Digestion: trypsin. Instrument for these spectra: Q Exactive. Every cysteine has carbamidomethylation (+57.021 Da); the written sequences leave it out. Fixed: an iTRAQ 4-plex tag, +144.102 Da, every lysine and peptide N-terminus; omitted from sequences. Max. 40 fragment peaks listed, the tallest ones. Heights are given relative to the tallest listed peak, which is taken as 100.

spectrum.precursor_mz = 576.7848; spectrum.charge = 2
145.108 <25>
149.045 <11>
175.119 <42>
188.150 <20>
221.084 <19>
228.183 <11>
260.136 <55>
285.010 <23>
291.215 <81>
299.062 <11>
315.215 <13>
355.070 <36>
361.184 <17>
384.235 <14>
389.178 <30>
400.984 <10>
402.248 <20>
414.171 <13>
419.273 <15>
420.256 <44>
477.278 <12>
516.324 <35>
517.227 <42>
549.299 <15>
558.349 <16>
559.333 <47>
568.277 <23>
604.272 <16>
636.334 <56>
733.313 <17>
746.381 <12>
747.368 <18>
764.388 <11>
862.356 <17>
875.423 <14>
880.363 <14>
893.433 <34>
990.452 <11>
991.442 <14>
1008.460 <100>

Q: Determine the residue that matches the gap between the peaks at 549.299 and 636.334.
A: Gap: 87.035 | Match: serine (S) | Residue mass: 87.032

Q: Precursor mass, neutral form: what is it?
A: 1151.555 Da [(m/z − 1.00728) × 2].

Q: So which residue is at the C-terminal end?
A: That is lysine (K).

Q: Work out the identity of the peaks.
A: tag ion = 145.108 | b1 = 260.136 | y1 = 291.215 | a2 = 361.184 | b2 = 389.178 | y2-H2O = 402.248 | y2 = 420.256 | y3 = 549.299 | parent-NH3 2+ = 568.277 | b4 = 604.272 | y4 = 636.334 | b5 = 733.313 | y5-H2O = 746.381 | y5-NH3 = 747.368 | y5 = 764.388 | b6 = 862.356 | y6-H2O = 875.423 | y6 = 893.433

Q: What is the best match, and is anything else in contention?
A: DEQSEEK
Conf.: 0.99

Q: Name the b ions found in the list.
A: b1, b2, b4, b5 and b6.

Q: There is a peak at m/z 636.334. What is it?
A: m/z 636.334: y4, the last 4 residues (SEEK), charge 1+.

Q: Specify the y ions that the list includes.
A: y1, y2, y3, y4, y5 and y6.

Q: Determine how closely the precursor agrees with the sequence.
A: The mass error is +0.1 ppm, as the calculated m/z is 576.7848.